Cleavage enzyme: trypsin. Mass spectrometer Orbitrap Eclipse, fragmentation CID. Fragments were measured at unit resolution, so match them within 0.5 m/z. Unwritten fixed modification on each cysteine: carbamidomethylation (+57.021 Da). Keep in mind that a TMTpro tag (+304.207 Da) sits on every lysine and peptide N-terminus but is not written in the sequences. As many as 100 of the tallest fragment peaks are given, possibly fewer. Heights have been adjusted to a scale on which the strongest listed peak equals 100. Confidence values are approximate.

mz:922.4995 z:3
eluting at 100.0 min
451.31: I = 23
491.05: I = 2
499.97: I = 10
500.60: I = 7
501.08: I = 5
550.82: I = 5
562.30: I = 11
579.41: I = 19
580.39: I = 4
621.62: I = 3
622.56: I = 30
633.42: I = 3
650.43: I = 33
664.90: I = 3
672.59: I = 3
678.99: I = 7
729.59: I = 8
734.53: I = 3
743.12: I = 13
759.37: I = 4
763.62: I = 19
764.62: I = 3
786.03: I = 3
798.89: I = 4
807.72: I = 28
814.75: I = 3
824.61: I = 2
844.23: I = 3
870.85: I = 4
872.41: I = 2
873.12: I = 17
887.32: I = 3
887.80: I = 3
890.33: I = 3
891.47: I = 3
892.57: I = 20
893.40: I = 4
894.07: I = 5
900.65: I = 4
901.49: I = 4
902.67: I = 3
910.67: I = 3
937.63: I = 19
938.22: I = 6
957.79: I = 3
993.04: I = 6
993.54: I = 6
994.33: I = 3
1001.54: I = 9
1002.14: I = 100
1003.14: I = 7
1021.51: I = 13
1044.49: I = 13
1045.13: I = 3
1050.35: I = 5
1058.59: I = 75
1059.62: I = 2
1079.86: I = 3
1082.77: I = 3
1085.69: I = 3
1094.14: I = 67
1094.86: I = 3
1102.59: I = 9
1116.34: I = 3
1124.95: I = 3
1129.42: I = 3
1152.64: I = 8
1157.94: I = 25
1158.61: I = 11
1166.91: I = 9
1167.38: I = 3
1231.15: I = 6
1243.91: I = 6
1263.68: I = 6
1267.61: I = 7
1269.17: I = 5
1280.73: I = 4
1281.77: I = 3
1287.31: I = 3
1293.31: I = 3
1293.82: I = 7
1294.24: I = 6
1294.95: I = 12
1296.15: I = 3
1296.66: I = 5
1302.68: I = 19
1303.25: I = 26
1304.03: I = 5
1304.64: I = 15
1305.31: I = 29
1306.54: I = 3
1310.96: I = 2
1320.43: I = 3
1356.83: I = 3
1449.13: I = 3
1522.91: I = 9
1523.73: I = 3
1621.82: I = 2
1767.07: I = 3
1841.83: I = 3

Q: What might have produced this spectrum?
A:
#1 FKDEDLQEMEELAQK [99%]

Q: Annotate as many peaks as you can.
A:
451.31  y1
562.30  y2-17
579.41  y2
580.39  y2 isotope
622.56  b5^2+
633.42  y3-17
650.43  y3
743.12  b7^2+
763.62  y4
764.62  y4 isotope
807.72  b8^2+
873.12  b9^2+
892.57  y5
893.40  y5 isotope
937.63  b10^2+
1002.14  b11^2+
1021.51  y6
1058.59  b12^2+
1094.14  b13^2+
1152.64  y7
1157.94  y14^2+ or b14^2+
1263.68  y8-18
1356.83  b6
1522.91  y10
1523.73  y10 isotope

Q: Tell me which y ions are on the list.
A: y1, y2, y3, y4, y5, y6, y7 and y10.